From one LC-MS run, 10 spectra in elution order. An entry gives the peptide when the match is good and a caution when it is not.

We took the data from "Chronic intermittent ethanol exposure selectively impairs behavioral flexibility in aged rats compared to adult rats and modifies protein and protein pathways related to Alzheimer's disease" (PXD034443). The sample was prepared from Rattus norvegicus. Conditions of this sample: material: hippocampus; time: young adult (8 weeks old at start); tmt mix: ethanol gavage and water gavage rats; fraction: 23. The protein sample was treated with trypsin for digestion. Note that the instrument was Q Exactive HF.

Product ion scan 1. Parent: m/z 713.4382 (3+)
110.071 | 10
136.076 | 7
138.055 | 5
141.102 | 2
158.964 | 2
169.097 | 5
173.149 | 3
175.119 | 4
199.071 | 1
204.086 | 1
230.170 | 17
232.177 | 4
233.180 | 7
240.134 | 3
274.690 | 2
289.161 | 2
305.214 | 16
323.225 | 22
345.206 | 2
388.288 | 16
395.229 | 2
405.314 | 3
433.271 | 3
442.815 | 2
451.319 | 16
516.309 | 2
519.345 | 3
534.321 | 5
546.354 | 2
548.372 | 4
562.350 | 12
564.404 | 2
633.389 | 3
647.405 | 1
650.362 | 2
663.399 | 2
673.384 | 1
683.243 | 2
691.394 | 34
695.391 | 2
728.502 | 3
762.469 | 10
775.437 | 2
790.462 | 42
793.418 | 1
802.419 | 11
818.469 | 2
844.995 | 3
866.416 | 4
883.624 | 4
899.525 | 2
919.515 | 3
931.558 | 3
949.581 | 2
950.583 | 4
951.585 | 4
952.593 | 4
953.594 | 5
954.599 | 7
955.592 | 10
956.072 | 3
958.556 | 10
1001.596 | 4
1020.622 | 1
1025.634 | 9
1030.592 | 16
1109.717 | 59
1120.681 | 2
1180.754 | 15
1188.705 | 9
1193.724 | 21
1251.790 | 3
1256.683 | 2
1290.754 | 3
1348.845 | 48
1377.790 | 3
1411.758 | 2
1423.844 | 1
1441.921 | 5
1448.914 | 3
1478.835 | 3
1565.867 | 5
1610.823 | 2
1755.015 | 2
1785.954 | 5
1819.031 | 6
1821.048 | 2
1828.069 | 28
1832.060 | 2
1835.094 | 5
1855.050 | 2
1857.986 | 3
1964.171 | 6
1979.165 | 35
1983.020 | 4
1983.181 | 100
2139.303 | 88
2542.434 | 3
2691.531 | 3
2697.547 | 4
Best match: K(tmtpro)EEVPAAPEK(tmtpro)K(tmtpro) (95%)
PTMs: a TMTpro tag on K1, a TMTpro tag on K10 and a TMTpro tag on K11
Calculated mass: 2137.2928 Da
Precursor neutral mass: 2137.293 Da
Fragment matches:
int. PAA: 240.134
cleaved tag: 305.214
a1: 405.314
y1: 451.319
y4-H2O^2: 546.354
b2: 562.350
a3: 663.399
b3-H2O: 673.384
b3: 691.394
a4: 762.469
b4: 790.462
y10-NH3^2: 844.995
y2: 883.624
b6: 958.556
y4: 1109.717
y5: 1180.754
y6: 1251.790
y7: 1348.845

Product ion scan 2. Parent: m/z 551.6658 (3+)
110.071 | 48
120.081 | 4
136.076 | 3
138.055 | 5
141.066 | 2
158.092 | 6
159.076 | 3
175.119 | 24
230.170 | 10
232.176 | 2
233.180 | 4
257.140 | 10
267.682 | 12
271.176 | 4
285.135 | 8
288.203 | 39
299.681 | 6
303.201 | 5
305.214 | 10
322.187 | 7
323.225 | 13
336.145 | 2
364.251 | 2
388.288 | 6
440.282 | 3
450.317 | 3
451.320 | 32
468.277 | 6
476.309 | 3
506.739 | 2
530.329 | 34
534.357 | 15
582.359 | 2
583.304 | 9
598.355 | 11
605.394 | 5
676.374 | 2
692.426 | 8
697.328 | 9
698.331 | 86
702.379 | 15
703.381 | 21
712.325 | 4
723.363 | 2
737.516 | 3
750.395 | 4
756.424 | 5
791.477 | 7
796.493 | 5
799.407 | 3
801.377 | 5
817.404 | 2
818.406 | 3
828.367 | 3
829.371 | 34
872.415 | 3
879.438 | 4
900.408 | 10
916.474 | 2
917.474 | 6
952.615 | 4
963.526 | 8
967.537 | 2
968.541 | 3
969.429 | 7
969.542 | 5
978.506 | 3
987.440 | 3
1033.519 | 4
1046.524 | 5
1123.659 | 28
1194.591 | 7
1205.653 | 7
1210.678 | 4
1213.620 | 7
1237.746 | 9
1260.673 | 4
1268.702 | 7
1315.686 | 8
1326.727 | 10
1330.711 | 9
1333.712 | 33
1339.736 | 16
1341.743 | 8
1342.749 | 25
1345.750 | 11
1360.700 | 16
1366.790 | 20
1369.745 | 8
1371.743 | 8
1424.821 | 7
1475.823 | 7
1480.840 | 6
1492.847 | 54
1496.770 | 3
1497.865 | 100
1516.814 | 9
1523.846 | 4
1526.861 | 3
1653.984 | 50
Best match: (tmtpro)-K(tmtpro)VN(deam)GDIEIR (85%)
PTMs: a TMTpro tag on the N-terminus, a TMTpro tag on K1 and deamidation on N3
Calculated mass: 1651.9754 Da
Precursor neutral mass: 1651.976 Da
Fragment matches:
y1-NH3: 158.092
y1: 175.119
y2-NH3: 271.176
y2: 288.203
cleaved tag: 305.214
b3^2: 476.309
y4: 530.329
y6: 702.379
b1: 737.516
y7: 817.404
y8: 916.474
b5: 1123.659

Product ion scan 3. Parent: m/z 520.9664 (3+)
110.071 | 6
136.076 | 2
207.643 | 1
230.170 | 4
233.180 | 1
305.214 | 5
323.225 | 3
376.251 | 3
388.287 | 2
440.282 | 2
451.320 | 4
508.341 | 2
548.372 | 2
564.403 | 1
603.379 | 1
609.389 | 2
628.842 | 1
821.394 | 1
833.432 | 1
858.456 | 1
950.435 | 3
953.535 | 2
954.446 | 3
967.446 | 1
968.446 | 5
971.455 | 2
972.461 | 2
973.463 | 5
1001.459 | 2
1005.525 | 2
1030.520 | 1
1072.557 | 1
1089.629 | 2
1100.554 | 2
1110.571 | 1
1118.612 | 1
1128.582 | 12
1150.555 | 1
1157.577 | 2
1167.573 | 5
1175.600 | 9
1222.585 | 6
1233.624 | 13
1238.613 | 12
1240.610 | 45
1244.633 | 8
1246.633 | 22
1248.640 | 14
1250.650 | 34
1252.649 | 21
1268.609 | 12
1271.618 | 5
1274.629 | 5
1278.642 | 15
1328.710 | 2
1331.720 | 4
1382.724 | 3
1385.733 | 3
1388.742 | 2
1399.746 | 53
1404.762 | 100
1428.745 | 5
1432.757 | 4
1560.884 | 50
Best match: no confident match
Precursor neutral mass: 1559.877 Da

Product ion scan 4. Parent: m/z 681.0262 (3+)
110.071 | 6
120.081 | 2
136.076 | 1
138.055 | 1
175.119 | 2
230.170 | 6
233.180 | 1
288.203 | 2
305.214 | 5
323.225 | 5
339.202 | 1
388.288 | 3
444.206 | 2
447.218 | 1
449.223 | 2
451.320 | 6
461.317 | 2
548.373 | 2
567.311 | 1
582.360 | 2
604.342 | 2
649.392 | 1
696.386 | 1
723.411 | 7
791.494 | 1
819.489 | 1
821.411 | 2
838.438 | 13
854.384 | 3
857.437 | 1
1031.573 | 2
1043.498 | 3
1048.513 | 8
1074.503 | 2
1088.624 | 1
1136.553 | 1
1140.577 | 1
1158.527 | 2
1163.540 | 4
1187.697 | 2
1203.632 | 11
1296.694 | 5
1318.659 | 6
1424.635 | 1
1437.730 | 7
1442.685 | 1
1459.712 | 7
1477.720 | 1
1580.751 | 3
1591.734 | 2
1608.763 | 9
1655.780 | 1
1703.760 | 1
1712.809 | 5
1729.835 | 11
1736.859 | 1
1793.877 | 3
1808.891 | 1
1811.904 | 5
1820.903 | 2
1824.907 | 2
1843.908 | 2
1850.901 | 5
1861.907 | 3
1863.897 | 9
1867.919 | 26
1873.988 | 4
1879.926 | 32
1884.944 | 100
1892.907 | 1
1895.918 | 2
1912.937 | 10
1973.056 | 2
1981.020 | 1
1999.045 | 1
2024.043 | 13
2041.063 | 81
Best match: (tmtpro)-RFDDAVVQSDMK(tmtpro) with a sodium ion in place of a proton (+21.982 Da) (unlocalised) (40%)
Precursor neutral mass: 2040.057 Da
Fragment matches:
imm(F): 120.081
cleaved tag: 305.214
y1: 451.320
b1: 461.317
y2: 582.360
b3: 723.411
b4-NH3: 821.411
b4: 838.438
y8: 1203.632
y9: 1318.659
b10-NH3: 1442.685
b10: 1459.712
y11: 1580.751
p: 2041.063

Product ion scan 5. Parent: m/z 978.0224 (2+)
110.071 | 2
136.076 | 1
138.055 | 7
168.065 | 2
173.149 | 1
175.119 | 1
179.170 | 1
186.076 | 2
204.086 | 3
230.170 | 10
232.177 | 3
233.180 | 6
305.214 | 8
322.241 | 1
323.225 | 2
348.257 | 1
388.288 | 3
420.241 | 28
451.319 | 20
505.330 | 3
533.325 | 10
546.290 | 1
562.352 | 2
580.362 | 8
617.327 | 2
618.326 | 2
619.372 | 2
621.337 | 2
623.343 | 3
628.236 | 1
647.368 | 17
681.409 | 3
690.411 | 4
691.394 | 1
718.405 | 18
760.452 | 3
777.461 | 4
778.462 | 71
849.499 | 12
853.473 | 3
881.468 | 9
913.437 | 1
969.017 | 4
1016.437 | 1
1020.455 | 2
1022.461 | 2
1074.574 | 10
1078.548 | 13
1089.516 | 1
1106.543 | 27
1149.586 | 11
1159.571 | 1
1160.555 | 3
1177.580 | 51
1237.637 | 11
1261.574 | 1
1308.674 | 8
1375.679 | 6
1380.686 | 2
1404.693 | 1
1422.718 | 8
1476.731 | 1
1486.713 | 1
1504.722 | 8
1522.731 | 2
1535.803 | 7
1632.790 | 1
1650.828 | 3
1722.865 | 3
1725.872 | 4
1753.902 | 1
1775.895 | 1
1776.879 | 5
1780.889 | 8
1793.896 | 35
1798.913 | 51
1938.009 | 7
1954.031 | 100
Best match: (tmtpro)-DINAYN(-nh3)GAAPTEK(tmtpro) (70%)
Precursor neutral mass: 1954.030 Da
Fragment matches:
imm(Y): 136.076
cleaved tag: 305.214
b1: 420.241
y1: 451.319
a2: 505.330
b2: 533.325
y2-H2O: 562.352
y2: 580.362
a3: 619.372
b3: 647.368
y3: 681.409
a4: 690.411
b4: 718.405
y4-H2O: 760.452
y4: 778.462
y5: 849.499
a5: 853.473
b5: 881.468
p-H2O^2: 969.017
y8: 1074.574
a8: 1078.548
b8-NH3: 1089.516
b8: 1106.543
a9: 1149.586
b9-H2O: 1159.571
b9-NH3: 1160.555
b9: 1177.580
y9: 1237.637
y10: 1308.674
b11: 1375.679
y11: 1422.718
a12: 1476.731
b12-H2O: 1486.713
b12: 1504.722
y12: 1535.803

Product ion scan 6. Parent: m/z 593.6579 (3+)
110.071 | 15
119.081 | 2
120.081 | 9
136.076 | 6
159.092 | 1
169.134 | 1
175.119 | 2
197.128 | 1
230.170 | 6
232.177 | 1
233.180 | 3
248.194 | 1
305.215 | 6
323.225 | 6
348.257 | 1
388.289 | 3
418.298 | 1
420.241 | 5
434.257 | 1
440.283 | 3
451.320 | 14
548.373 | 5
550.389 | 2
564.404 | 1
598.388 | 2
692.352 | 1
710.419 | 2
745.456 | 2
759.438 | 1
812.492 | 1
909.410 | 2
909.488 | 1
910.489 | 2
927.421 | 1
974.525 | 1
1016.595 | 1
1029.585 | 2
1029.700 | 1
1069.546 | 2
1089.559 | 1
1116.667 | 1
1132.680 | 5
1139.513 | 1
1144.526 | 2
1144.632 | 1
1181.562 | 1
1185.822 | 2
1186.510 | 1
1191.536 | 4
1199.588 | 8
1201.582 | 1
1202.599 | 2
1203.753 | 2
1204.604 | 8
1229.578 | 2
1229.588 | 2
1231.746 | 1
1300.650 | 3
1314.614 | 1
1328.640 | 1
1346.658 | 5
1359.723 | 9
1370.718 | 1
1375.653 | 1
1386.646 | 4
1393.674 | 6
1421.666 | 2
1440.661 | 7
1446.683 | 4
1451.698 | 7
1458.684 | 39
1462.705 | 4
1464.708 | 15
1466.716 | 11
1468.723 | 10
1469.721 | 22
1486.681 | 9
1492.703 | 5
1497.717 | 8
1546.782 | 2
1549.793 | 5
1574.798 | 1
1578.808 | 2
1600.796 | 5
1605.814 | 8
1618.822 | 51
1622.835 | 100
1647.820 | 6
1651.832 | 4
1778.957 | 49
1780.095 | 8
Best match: (tmtpro)-DNTGILEC(cam)VK(tmtpro) with a sodium ion in place of a proton (+21.982 Da) (unlocalised) (40%)
Precursor neutral mass: 1777.952 Da
Fragment matches:
cleaved tag: 305.215
b1: 420.241
y1: 451.320
y2: 550.389
b4: 692.352
y3: 710.419
y5: 974.525
b7: 1069.546
y7: 1144.632
a8: 1201.582
b8: 1229.578
a9: 1300.650
b9: 1328.640
y9: 1359.723
p: 1778.957

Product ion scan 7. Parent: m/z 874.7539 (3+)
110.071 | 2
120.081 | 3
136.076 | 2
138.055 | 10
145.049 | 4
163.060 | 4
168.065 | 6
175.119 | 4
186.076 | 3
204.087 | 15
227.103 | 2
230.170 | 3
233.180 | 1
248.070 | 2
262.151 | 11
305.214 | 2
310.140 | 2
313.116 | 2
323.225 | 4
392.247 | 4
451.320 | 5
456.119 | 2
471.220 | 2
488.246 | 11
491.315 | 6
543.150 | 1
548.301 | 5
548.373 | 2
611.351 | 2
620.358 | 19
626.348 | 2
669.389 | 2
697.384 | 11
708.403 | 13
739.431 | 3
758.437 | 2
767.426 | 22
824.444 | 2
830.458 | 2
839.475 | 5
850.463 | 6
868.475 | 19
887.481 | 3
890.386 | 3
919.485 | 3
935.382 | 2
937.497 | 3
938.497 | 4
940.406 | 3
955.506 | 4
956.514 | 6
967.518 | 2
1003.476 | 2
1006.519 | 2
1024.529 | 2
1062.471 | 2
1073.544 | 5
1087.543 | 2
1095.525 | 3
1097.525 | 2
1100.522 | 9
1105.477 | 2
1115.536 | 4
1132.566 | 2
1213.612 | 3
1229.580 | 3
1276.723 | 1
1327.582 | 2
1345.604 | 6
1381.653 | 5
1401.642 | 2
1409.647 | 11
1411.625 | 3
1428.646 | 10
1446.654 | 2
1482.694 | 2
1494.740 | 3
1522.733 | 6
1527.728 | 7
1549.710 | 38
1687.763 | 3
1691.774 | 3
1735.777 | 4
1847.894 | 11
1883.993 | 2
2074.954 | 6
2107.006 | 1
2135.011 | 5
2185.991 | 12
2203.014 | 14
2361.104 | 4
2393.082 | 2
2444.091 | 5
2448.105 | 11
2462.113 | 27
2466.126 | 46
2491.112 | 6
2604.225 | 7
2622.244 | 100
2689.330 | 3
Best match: (tmtpro)-DQPLEADGQELPLDASEPESR with a sodium ion in place of a proton (+21.982 Da); the site is not settled (90%)
Precursor neutral mass: 2621.240 Da
Fragment matches:
y1: 175.119
y2: 262.151
cleaved tag: 305.214
a1: 392.247
y4-NH3: 471.220
y4: 488.246
b2: 548.301
b4: 758.437
b5: 887.481
y8: 890.386
y9: 1003.476
b7: 1095.525
y10: 1100.522
y11: 1213.612
a10: 1381.653
b10: 1409.647
a11: 1494.740
b11: 1522.733
y14: 1527.728
y16: 1735.777
b14: 1847.894
y19: 2074.954
a17: 2107.006
b17: 2135.011
y20-NH3: 2185.991
y20: 2203.014
b19: 2361.104
p: 2622.244

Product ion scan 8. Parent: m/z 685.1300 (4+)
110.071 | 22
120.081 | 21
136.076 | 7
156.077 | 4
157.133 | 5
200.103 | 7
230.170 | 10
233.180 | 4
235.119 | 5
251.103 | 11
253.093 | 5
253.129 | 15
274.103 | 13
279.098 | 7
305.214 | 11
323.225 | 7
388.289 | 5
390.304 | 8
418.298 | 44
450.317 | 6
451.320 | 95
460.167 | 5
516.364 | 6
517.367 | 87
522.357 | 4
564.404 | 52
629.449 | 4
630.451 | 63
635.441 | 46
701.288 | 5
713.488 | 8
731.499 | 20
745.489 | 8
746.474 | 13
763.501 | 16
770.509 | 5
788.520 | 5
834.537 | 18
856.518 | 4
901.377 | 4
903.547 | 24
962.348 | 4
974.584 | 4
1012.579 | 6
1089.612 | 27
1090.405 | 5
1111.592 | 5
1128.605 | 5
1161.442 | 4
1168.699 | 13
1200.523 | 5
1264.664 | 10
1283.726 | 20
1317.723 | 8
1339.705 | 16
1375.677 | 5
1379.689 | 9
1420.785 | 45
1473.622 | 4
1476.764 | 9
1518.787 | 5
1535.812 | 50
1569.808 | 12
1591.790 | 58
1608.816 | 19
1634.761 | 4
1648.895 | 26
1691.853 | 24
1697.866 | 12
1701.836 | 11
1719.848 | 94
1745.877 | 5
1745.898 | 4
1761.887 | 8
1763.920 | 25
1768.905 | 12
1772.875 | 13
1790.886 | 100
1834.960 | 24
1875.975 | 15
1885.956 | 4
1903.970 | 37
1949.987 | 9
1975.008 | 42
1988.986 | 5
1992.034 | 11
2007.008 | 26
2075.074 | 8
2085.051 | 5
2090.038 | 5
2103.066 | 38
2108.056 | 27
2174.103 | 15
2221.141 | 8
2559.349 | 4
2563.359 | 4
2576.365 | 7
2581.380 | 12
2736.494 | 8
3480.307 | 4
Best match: (tmtpro)-IVITGDADIDHDQALAQAIK(tmtpro) and a sodium ion in place of a proton (+21.982 Da), position not fixed by the fragments (90%)
Precursor neutral mass: 2736.491 Da
Fragment matches:
imm(H): 110.071
int. QA: 200.103
int. DH: 253.093
int. TGD: 274.103
cleaved tag: 305.214
a1: 390.304
b1: 418.298
y1: 451.320
b2: 517.367
y2: 564.404
b3: 630.451
y3: 635.441
b4-H2O: 713.488
b4: 731.499
y4-H2O: 745.489
y4-NH3: 746.474
y4: 763.501
b5-H2O: 770.509
b5: 788.520
y5: 834.537
b6: 903.547
b7: 974.584
b8: 1089.612
y9: 1283.726
b10: 1317.723
y10: 1420.785
y11-NH3: 1518.787
y11: 1535.812
b12: 1591.790
y12: 1648.895
a13: 1691.853
b13-H2O: 1701.836
b13: 1719.848
y13-H2O: 1745.898
y13: 1763.920
b14-H2O: 1772.875
b14: 1790.886
y14: 1834.960
a15: 1875.975
b15-H2O: 1885.956
b15: 1903.970
y15: 1949.987
b16: 1975.008
y16-H2O: 1988.986
y16: 2007.008
a17: 2075.074
b17-H2O: 2085.051
y17-H2O: 2090.038
b17: 2103.066
y17: 2108.056
b18: 2174.103
y18: 2221.141

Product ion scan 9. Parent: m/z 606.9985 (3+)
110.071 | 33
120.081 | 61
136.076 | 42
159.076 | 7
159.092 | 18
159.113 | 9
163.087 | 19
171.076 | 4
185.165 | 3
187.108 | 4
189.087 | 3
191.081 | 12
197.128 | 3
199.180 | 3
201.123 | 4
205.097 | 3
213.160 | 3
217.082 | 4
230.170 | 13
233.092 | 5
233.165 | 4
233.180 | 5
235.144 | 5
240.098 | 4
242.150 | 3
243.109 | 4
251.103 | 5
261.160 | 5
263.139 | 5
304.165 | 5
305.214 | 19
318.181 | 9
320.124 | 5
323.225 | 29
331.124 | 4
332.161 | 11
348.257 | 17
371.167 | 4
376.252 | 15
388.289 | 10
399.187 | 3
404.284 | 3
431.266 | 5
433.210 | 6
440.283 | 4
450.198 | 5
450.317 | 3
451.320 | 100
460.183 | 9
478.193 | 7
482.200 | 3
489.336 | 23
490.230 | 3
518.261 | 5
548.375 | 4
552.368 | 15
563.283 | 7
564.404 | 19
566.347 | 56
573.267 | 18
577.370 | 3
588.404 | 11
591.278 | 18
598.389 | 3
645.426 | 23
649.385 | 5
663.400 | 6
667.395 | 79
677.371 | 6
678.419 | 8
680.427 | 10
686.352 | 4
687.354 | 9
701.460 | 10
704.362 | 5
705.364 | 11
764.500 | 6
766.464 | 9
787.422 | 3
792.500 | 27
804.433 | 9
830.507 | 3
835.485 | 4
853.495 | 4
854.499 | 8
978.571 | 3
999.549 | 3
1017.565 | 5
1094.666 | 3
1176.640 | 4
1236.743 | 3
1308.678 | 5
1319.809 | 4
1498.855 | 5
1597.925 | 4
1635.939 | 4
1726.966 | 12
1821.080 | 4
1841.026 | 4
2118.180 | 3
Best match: TGDGFLIVYSVTDK(tmtpro) (99%)
PTMs: a TMTpro tag on K14
Calculated mass: 1817.9736 Da
Precursor neutral mass: 1817.974 Da
Fragment matches:
imm(F): 120.081
imm(Y): 136.076
b2: 159.076
int. SV-CO: 159.113
int. IV-CO: 185.165
int. SV: 187.108
int. TD-CO: 189.087
int. VT: 201.123
int. GF: 205.097
int. IV: 213.160
int. TD: 217.082
int. YS-H2O: 233.092
int. FL-CO: 233.165
int. VY-CO: 235.144
int. YS: 251.103
int. FL: 261.160
int. VY: 263.139
cleaved tag: 305.214
int. GFL: 318.181
int. DGF: 320.124
b4: 331.124
int. GFLI: 431.266
int. DGFL: 433.210
a5: 450.198
y1: 451.320
b5-H2O: 460.183
b5: 478.193
a6: 563.283
y2: 566.347
b6-H2O: 573.267
b6: 591.278
y3-H2O: 649.385
y3: 667.395
b7-H2O: 686.352
b7: 704.362
y4: 766.464
y5-H2O: 835.485
y5: 853.495

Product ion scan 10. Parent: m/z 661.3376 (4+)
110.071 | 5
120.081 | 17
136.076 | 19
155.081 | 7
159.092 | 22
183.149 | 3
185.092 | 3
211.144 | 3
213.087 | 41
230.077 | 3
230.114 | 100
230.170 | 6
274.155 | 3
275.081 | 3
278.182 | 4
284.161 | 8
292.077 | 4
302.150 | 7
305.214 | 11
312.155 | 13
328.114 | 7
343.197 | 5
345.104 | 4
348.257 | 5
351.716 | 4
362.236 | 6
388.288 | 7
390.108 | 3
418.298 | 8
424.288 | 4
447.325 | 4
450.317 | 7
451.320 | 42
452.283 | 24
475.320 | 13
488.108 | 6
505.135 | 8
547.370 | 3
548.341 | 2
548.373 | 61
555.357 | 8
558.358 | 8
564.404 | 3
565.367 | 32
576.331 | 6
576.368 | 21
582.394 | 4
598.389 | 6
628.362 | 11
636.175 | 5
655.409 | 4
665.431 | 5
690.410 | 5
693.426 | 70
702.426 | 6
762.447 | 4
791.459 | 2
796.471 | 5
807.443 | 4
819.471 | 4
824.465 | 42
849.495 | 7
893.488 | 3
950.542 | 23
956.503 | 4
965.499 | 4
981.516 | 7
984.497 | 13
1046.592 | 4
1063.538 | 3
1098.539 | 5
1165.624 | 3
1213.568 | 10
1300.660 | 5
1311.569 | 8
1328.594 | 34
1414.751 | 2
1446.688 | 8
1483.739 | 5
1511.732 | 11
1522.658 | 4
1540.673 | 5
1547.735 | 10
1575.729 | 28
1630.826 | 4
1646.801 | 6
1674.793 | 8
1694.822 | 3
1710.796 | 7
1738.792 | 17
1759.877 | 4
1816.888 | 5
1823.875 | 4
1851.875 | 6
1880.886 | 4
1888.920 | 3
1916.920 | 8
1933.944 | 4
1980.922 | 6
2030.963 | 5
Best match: (tmtpro)-GITWGEDTLM(ox)EYLENPK(tmtpro) plus a sodium ion in place of a proton (+21.982 Da), site not determined (90%)
Precursor neutral mass: 2641.321 Da
Fragment matches:
imm(Y): 136.076
imm(W): 159.092
cleaved tag: 305.214
b1: 362.236
a2: 447.325
y1: 451.320
b2: 475.320
y2: 548.373
b3-H2O: 558.358
b3: 576.368
b4: 762.447
y4: 791.459
b5: 819.471
b7: 1063.538
y9-CH4SO: 1414.751
b11-CH4SO: 1511.732
a11: 1547.735
b11: 1575.729
y11-CH4SO: 1630.826
b12-CH4SO: 1674.793
y11: 1694.822
a12: 1710.796
b12: 1738.792
y12-CH4SO: 1759.877
y13-CH4SO: 1816.888
y12: 1823.875
b13: 1851.875
y13: 1880.886
b14-CH4SO: 1916.920
b14: 1980.922
b15-CH4SO: 2030.963